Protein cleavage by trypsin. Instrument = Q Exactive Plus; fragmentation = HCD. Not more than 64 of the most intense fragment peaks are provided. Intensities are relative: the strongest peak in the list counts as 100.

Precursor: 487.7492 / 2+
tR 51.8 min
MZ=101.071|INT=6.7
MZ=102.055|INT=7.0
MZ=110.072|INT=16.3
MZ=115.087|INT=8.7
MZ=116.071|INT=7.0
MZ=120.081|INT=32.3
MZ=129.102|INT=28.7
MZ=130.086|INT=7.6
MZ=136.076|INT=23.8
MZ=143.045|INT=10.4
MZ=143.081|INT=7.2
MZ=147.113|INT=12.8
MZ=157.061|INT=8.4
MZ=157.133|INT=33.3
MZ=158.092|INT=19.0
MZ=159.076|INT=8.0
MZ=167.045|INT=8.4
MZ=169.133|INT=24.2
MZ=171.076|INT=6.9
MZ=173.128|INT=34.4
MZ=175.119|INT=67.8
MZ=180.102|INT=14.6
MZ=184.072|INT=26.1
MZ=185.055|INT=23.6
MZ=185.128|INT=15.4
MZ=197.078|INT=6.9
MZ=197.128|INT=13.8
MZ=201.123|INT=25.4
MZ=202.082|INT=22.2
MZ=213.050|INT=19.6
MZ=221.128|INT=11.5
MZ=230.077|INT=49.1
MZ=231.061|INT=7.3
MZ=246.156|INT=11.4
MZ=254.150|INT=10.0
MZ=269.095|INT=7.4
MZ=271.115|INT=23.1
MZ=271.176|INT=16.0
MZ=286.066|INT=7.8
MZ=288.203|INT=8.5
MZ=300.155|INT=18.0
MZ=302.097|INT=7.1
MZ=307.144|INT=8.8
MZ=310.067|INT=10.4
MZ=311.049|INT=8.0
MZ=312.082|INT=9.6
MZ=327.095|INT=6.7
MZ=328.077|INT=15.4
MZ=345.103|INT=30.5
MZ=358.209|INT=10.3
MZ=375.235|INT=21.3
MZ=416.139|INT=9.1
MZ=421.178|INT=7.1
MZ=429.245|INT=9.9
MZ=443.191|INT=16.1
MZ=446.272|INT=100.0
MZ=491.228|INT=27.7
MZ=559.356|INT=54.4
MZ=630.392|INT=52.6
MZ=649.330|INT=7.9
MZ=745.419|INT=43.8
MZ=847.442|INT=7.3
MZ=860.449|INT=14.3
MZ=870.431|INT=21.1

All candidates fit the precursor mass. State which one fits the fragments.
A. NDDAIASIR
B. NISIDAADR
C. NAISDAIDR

Candidate A.

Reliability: confident
Matched peaks:
157.13 int(AI-28)
158.09 y1-17
159.08 int(AS)
173.13 int(SI-28)
175.12 y1
185.13 int(AI)
201.12 int(SI)
202.08 a2
213.05 b2-17
230.08 b2
231.06 int(DD)
271.18 y2-17
288.20 y2
300.16 int(DAI)
302.10 int(DDA)
327.10 b3-18
328.08 b3-17
345.10 b3
358.21 y3-17
375.24 y3
416.14 b4
429.25 y4-17
446.27 y4
559.36 y5
630.39 y6
745.42 y7
860.45 y8